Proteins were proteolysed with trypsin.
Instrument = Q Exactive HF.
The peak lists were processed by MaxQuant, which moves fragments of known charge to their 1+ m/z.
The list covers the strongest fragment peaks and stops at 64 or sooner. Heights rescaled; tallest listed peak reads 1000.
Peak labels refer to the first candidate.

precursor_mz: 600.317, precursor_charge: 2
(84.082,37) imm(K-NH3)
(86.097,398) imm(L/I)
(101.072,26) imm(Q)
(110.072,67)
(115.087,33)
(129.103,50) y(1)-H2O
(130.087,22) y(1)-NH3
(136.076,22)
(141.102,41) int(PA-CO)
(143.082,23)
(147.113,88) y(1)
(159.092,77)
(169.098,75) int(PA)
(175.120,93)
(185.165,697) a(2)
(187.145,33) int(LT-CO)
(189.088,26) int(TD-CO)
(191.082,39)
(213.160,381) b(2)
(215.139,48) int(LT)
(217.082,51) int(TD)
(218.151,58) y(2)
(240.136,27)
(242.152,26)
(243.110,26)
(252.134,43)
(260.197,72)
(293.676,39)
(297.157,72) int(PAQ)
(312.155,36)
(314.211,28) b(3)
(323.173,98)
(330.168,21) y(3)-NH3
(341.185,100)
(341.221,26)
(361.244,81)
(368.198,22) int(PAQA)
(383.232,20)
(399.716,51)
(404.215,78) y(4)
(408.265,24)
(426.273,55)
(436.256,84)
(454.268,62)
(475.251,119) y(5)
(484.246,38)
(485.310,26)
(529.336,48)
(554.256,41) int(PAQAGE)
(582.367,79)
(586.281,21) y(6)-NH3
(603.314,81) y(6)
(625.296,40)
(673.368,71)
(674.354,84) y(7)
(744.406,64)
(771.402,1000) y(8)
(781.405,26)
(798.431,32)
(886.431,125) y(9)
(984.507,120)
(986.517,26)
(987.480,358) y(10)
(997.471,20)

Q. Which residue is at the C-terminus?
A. Lysine, written K.

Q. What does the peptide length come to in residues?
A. Length: 12 residues.

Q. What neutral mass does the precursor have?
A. M = (m/z − 1.00728) × 2 = 1198.619 Da.

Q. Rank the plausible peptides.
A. VLTDPAQAGEAK
Probability: 99%